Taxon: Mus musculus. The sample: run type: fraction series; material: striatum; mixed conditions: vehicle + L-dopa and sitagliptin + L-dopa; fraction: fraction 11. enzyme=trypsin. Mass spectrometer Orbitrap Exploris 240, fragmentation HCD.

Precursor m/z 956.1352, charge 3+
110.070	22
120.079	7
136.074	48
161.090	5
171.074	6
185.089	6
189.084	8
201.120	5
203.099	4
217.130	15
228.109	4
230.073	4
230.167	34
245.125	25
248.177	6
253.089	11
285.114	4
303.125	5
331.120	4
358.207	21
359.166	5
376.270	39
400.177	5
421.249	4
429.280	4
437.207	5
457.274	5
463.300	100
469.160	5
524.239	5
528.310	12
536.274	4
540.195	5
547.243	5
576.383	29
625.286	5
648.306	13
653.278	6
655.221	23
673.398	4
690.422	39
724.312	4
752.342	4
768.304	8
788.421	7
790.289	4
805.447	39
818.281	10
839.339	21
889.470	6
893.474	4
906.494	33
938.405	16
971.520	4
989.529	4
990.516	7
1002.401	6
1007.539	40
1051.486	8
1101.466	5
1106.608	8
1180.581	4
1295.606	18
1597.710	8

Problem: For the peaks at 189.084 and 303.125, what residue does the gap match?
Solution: The difference is 114.041, which corresponds to asparagine (N), residue mass 114.043.

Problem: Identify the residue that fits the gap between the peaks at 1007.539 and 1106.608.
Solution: The residue matching the gap of 99.069 is valine (V), residue mass 99.068.

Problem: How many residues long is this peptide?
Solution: Number of residues: 24.

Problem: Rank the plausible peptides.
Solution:
1) TSNPFLVAIHDSEADYVTTDNLSK[+229.1629] | 0.99

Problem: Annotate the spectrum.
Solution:
| m/z | ion |
|---|---|
| 110.070 | imm. H |
| 120.079 | imm. F |
| 136.074 | imm. Y |
| 161.090 | a2 |
| 171.074 | b2-H2O |
| 185.089 | int(TT-H2O) |
| 189.084 | b2 |
| 201.120 | int(VT) |
| 203.099 | int(TT) |
| 217.130 | int(PF-CO) |
| 230.073 | int(DN) |
| 230.167 | cleaved tag |
| 245.125 | int(PF) |
| 253.089 | int(HD) |
| 285.114 | b3-H2O |
| 303.125 | b3 |
| 331.120 | int(TDN) |
| 358.207 | int(PFL) |
| 359.166 | int(NPF) |
| 376.270 | y1 |
| 400.177 | b4 |
| 421.249 | int(VAIH) |
| 437.207 | int(AIHD) |
| 457.274 | int(PFLV) |
| 463.300 | y2 |
| 469.160 | int(HDSE) |
| 528.310 | int(PFLVA) |
| 547.243 | b5 |
| 576.383 | y3 |
| 673.398 | y4-NH3 |
| 690.422 | y4 |
| 788.421 | y5-NH3 |
| 805.447 | y5 |
| 889.470 | y6-NH3 |
| 906.494 | y6 |
| 989.529 | y7-H2O |
| 990.516 | y7-NH3 |
| 1007.539 | y7 |
| 1106.608 | y8 |
| 1597.710 | b15 |

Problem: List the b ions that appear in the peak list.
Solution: b2, b3, b4, b5 and b15.

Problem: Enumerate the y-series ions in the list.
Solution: y1, y2, y3, y4, y5, y6, y7 and y8.

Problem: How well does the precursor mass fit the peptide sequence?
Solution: The computed m/z is 956.1485; the error is therefore -13.9 ppm.

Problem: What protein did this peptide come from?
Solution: Reticulon-4 (Rtn4, Q99P72), residues 492 to 515.